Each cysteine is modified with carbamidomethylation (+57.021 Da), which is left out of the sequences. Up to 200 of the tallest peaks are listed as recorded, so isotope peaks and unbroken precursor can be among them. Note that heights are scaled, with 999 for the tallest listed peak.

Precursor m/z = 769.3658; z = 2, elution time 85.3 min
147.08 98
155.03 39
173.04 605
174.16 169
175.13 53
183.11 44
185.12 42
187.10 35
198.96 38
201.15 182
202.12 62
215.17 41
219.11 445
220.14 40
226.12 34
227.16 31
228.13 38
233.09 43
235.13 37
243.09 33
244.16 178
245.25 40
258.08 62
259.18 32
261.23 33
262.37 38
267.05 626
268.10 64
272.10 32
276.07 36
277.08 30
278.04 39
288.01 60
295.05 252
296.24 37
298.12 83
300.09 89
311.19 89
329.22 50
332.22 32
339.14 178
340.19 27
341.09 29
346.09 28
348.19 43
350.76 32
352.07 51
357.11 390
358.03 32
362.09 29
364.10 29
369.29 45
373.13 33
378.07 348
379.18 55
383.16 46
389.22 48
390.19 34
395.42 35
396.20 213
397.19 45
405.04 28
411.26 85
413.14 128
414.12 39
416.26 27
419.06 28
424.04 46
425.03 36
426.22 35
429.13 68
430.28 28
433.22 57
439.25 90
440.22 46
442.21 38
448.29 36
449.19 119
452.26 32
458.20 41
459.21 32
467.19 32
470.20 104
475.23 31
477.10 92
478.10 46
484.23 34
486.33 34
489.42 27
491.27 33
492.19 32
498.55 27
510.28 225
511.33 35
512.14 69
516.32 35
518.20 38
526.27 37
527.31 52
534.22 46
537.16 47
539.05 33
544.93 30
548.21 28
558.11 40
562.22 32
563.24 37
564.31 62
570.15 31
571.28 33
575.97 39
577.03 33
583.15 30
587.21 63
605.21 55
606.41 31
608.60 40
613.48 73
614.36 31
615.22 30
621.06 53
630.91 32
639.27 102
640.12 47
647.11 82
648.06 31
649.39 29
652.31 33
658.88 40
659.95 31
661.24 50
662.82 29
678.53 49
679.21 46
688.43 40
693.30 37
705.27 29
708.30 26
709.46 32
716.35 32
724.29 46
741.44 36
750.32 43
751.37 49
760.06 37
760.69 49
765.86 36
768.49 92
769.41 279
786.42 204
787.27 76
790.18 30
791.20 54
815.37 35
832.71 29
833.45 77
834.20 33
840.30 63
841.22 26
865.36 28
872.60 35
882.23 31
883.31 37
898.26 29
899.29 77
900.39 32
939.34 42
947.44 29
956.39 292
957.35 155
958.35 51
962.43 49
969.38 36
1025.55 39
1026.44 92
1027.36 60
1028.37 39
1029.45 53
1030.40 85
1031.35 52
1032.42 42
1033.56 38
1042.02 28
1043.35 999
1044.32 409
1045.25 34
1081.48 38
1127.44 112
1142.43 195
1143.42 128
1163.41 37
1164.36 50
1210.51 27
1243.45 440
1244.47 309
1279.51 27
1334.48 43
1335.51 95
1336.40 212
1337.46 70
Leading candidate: YMTVSGIFEAYEK
Chance of being right: 0.99
Chemical formula: C71H104N14O22S
Calculated mass: 1536.7170 Da
Precursor mass error: +0.0 ppm
Matched intensity: 37%
Bonds covered: 9 of 12
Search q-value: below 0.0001
Protein's organism: Filifactor alocis
Measured neutral mass: 1536.717 Da
Interpreted peaks:
147.08  y1
267.05  a2
276.07  y2
295.05  b2
378.07  b3-18
379.18  b3-18 isotope
396.20  b3
397.19  b3 isotope
439.25  y3
467.19  a4
477.10  b4-18
510.28  y4
511.33  y4 isotope
639.27  y5 or b6
786.42  y6
787.27  y6 isotope
956.39  y8
957.35  y8 isotope
1026.44  y9-17
1027.36  y9-17 isotope
1043.35  y9
1044.32  y9 isotope
1081.48  b10-18
1142.43  y10
1143.42  y10 isotope
1243.45  y11
1244.47  y11 isotope

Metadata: The sample material stems from Filifactor alocis. Conditions of this sample: material: cells; medium: fastidious anaerobe agar; time: 3 days; extract: tryptic digest (PreOmics iST). Proteins were cut into peptides with trypsin. Mass spectrometer: Orbitrap Fusion. Fragmentation method: HCD. Expect fragment mass errors of up to 0.5 m/z.